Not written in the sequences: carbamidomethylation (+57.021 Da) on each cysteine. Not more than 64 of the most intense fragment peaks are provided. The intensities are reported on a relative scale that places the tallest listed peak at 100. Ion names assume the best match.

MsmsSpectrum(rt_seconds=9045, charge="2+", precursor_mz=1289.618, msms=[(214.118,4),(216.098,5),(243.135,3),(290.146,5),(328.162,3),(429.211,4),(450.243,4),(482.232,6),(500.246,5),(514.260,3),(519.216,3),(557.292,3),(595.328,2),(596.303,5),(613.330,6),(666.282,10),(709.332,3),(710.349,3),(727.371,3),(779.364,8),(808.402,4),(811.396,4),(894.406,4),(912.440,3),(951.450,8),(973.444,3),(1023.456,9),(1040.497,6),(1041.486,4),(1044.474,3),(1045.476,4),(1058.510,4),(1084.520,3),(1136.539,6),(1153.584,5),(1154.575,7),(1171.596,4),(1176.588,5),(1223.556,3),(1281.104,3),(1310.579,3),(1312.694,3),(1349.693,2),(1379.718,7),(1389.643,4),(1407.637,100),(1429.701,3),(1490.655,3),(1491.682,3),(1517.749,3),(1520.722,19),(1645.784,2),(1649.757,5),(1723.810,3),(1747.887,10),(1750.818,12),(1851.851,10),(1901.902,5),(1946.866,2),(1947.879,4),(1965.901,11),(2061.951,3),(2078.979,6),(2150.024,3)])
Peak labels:
m/z 290.146: y2
m/z 519.216: y4
m/z 666.282: y5
m/z 779.364: y6
m/z 1223.556: y10
m/z 1310.579: y11
m/z 1407.637: y12
m/z 1520.722: y13
m/z 1649.757: y14
m/z 1750.818: y15
m/z 1851.851: y16
m/z 1965.901: y17
m/z 2078.979: y18
m/z 2150.024: y19
m/z 214.118: b2
m/z 328.162: b3
m/z 429.211: b4
m/z 500.246: b5
m/z 613.330: b6
m/z 727.371: b7
m/z 1058.510: b10
m/z 1171.596: b11
m/z 1389.643: y12-H2O
m/z 1947.879: y17-H2O
m/z 2061.951: y18-NH3
m/z 482.232: b5-H2O
m/z 596.303: b6-NH3
m/z 710.349: b7-NH3
m/z 811.396: b8-NH3
m/z 912.440: b9-NH3
m/z 1040.497: b10-H2O
m/z 1041.486: b10-NH3
m/z 1153.584: b11-H2O
m/z 1154.575: b11-NH3
m/z 1281.104: precursor-NH3++
m/z 216.098: internal-NT
m/z 243.135: internal-Q(deam)I
Leading candidate: NVNTALNTTQ(deam)IPSSIEDIFNDDR [confident]
Mods: deamidation on Q10
Molecular formula: C108H172N30O43
Calculated monoisotopic mass: 2577.2195 Da
Intensity explained: 73%
Backbone bonds with an ion: 16 of 22
Source protein: NEDD8-activating enzyme E1 regulatory subunit (NAE1, Q13564)
Protein positions: 271-293
Species: Homo sapiens
Order not shown by the fragments: N1-V2, S14-D17, N20-D21, D22-R23

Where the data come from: This one is from Homo sapiens. Recorded for this sample: run type: fraction series; material: cell lysate tryptic digest; method: 2D SCX-RP UHPLC-MS/MS, long gradients; fraction: SCX 10 mM salt step. Enzymatic digestion was performed using trypsin. The technique used to fragment the peptides was HCD.